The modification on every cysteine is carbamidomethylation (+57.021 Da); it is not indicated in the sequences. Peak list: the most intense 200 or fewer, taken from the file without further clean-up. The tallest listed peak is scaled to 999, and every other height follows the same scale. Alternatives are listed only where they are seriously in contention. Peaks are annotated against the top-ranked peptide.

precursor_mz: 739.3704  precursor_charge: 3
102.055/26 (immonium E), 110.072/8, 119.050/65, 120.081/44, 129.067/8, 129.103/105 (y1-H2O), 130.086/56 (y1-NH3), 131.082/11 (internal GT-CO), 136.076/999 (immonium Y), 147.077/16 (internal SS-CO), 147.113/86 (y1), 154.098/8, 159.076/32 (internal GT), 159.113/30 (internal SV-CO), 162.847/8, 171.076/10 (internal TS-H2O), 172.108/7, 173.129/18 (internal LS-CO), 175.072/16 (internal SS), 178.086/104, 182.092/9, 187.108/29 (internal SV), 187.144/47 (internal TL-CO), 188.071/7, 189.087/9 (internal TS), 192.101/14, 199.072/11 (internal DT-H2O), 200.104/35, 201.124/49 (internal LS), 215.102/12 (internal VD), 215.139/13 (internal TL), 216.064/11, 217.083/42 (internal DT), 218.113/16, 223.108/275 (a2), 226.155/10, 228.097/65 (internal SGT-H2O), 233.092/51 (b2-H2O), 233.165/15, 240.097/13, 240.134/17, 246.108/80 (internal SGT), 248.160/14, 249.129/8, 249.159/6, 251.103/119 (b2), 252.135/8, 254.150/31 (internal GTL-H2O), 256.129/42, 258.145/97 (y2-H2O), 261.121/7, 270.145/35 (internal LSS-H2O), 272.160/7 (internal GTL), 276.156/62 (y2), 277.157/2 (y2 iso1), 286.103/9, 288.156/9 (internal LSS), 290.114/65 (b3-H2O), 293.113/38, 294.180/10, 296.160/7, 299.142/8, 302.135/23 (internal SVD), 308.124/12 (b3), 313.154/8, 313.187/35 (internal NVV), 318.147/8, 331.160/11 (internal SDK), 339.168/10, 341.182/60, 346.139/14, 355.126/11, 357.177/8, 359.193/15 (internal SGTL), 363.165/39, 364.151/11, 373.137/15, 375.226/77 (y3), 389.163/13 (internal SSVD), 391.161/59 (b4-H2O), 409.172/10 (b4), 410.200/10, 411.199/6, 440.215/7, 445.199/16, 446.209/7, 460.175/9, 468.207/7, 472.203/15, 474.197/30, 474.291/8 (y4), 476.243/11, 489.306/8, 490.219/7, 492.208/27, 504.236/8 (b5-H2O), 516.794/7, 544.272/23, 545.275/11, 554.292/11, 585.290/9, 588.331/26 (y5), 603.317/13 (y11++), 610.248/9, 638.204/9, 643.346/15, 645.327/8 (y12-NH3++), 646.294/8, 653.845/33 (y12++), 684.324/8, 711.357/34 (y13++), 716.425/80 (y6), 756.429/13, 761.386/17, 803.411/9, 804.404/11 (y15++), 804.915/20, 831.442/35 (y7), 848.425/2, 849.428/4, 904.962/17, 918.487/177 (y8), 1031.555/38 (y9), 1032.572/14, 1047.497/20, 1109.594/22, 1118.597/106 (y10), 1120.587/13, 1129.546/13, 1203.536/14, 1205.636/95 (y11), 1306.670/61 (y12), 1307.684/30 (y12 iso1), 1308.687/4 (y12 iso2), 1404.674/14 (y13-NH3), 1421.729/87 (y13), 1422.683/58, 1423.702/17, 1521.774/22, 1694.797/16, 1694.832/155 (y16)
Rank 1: YSGTLSSVDTSSISDKNVVEK (prob. 0.99)
Mods: none
Monoisotopic mass: 2215.0856 Da
Intensity explained: 74%
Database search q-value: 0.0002
Order not fixed by the main ion series: Y1-S2, S7-V8

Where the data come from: Sample conditions: organism: Treponema pedis; material: cell pellet. The protease used was trypsin. MS instrument: Q Exactive.